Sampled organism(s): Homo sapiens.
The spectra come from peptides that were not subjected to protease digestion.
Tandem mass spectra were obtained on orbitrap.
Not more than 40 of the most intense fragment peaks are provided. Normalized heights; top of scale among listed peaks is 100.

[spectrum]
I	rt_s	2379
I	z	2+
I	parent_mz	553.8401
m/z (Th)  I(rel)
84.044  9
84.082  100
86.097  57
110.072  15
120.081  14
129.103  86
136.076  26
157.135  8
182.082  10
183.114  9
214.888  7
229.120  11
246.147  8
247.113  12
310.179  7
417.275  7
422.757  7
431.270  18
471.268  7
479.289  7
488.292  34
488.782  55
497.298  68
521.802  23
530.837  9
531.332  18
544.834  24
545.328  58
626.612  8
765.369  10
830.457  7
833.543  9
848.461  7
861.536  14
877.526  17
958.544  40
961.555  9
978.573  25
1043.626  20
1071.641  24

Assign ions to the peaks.
y2 +NL 246.147, y7 877.526, y8 +T 978.573, b7 861.536, b7++ 431.270, b8++ +N 488.292, y2-NH3 229.120, y8-NH3 961.555, b7-NH3++ 422.757, b8-NH3 958.544, b8-H2O++ 479.289, a7 833.543, p-H2O++ 544.834, p-NH3++ 545.328, immonium K-NH3 84.082, immonium L/I 86.097, immonium F 120.081

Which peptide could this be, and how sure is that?
KTLRKSFNL
Probability: 98%

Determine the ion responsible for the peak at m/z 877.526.
Ion y7 is the peak at m/z 877.526: the last 7 residues (LRKSFNL), charge 1+.

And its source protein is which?
Suppressor of cytokine signaling 6 (SOCS6, O14544), residues 7 to 15.